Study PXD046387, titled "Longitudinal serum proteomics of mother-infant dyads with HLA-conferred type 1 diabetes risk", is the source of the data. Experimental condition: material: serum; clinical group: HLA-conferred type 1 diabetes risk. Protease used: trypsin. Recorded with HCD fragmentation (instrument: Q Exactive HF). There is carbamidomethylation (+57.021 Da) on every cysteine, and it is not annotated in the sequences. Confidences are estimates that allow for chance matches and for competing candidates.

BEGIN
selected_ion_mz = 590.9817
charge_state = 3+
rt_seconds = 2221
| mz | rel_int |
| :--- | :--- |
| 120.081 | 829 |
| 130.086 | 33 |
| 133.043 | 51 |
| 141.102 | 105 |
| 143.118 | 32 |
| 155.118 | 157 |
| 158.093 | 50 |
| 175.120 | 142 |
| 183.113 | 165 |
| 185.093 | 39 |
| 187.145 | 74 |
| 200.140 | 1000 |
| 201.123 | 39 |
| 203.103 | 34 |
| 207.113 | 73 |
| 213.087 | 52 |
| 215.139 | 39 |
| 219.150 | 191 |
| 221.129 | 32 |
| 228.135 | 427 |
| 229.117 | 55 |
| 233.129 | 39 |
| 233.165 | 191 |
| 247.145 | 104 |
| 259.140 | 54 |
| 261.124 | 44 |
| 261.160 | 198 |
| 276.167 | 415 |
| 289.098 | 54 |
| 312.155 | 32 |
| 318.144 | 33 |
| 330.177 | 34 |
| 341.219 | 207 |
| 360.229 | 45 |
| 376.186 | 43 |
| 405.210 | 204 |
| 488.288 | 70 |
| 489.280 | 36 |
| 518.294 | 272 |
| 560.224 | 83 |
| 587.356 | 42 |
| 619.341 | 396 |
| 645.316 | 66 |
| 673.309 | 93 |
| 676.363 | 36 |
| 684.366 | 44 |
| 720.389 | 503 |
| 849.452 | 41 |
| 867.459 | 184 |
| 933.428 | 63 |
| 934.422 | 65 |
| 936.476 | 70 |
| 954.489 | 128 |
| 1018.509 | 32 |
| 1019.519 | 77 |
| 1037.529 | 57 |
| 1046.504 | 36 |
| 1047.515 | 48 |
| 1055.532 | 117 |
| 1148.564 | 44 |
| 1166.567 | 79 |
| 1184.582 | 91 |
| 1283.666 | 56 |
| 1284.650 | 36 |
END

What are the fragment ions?
* 175.120 = y1
* 276.167 = y2
* 405.210 = y3
* 518.294 = y4
* 619.341 = y5
* 720.389 = y6
* 867.459 = y7
* 954.489 = y8
* 1055.532 = y9
* 1184.582 = y10
* 228.135 = b2
* 341.219 = b3
* 488.288 = b4
* 587.356 = b5
* 158.093 = y1-NH3
* 259.140 = y2-NH3
* 849.452 = y7-H2O
* 936.476 = y8-H2O
* 1037.529 = y9-H2O
* 1166.567 = y10-H2O
* 200.140 = a2
* 185.093 = internal TT-H2O
* 187.145 = internal TL-CO
* 201.123 = internal VE-CO
* 203.103 = internal TT
* 215.139 = internal TL
* 219.150 = internal FV-CO
* 229.117 = internal VE
* 233.165 = internal IF-CO
* 247.145 = internal FV
* 261.160 = internal IF
* 360.229 = internal IFV
* 376.186 = internal FVE
* 120.081 = Imm-F

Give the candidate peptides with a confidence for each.
NIIFVETSFTTLETR, probability 0.99

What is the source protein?
Carboxypeptidase N subunit 2 (CPN2, P22792), residues 53 to 67.

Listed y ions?
y1, y2, y3, y4, y5, y6, y7, y8, y9 and y10.

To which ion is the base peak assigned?
The signal at m/z 200.140 corresponds to a2, namely the first 2 residues (NI), charge 1+, minus CO.

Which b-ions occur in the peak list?
b2, b3, b4 and b5.